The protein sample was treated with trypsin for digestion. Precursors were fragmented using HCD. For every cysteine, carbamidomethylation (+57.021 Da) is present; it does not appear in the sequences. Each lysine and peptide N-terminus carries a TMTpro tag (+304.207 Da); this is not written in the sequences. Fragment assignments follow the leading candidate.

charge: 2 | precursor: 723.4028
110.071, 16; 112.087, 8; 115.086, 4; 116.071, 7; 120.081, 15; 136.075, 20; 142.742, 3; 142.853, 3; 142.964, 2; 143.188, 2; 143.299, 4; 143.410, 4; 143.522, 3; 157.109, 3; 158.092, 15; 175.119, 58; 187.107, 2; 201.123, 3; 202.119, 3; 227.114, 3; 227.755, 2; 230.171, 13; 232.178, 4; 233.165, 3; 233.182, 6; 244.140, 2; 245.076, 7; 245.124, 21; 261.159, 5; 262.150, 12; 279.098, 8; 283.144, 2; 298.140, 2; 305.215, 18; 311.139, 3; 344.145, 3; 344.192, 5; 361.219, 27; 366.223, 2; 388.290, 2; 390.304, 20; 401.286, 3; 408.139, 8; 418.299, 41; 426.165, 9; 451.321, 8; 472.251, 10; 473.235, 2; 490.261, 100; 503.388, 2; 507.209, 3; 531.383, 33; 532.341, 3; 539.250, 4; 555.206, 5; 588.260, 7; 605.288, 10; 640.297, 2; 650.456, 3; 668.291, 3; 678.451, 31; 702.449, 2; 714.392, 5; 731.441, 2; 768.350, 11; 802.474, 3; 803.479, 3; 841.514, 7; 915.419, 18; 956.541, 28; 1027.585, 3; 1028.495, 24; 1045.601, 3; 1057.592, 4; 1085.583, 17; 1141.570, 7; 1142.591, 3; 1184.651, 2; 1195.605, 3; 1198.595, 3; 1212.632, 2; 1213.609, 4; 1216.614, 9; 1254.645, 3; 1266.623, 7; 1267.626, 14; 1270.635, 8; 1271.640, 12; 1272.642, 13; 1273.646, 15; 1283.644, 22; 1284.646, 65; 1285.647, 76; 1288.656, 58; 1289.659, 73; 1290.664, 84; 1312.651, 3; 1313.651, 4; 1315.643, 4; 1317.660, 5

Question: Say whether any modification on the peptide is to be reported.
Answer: No reportable modification.

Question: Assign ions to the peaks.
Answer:
y1	175.119
y2	262.150
y3	361.219
y4	490.261
y5	605.288
y6	768.350
y7	915.419
y8	1028.495
b1	418.299
b2	531.383
b3	678.451
b4	841.514
b5	956.541
b6	1085.583
b7	1184.651
y1-H2O	157.109
y1-NH3	158.092
y2-H2O	244.140
y2-NH3	245.124
y3-NH3	344.192
y4-H2O	472.251
y4-NH3	473.235
y5-NH3	588.260
a1	390.304
a2	503.388
a3	650.456
a6	1057.592
parent-H2O++	714.392
internal VS	187.107
internal LF-CO	233.165
internal DE	245.076
internal LF	261.159
internal YD	279.098
internal FY-CO	283.144
internal FY	311.139
internal DEV	344.145
internal YDE	408.139
internal FYD	426.165
internal YDEV	507.209
internal LFYD	539.250
internal FYDE	555.206
imm R-NH3	112.087
imm F	120.081
imm Y	136.075
intact tag	305.215

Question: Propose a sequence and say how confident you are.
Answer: LLFYDEVSR - 99%

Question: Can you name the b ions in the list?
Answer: b1, b2, b3, b4, b5, b6 and b7.

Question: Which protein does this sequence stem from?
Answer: Serine/threonine-protein kinase 11-interacting protein (STK11IP, Q8N1F8), residues 1034 to 1042.

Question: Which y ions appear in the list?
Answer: y1, y2, y3, y4, y5, y6, y7 and y8.

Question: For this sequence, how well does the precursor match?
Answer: Error in ppm: +1.6 (calculated m/z 723.4016).